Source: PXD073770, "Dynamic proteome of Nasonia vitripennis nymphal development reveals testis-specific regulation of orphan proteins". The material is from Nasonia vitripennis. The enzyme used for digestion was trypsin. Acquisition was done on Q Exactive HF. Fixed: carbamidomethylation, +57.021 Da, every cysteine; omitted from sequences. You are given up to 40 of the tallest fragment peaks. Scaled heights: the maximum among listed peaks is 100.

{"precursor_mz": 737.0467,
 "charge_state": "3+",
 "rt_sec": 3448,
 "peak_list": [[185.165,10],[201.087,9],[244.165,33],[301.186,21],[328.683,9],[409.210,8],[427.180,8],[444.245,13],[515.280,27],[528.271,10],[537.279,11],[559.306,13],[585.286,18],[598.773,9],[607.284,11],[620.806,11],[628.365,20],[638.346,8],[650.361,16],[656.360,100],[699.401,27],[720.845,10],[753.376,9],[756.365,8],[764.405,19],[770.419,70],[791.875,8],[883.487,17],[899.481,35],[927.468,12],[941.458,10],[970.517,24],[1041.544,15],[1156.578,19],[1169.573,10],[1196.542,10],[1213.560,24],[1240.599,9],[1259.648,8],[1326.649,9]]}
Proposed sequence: IAHSGAINYNGDLLNPPDVTK
Assignment confidence: 0.90
Alternative assignments: none
Formula: C97H153N27O32 | Theoretical neutral mass: 2208.1175 Da | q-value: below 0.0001 | Source protein: Thioredoxin domain-containing protein 9 (A0A7M7QD02) | Stretches of unproven order: I1-A6, N10-D12, L14-N15, P17-K21
Explained peaks: {"y5": 559.306, "y6 +P": 656.360, "y6 2+": 328.683, "y8 +LN": 883.487, "b6": 537.279, "b7 +I": 650.361, "b8 +N": 764.405, "b9 +Y": 927.468, "b12 +NGD": 1213.560, "b12 2+": 607.284, "b13 +L": 1326.649, "y4-H2O": 444.245, "y6-H2O": 638.346, "y7-NH3": 753.376, "b12-NH3": 1196.542, "b12-NH3 2+": 598.773, "internal PPDV": 409.210}
Likely also present: KEKEPAEELDAAEAALAAEPK/3 at m/z 737.38, with y2 244.165, b4 515.280, y6 628.365, y7 699.401, y9 899.481, b8 941.458, y10 970.517, y12 1156.578, b10 1169.573, b11 1240.599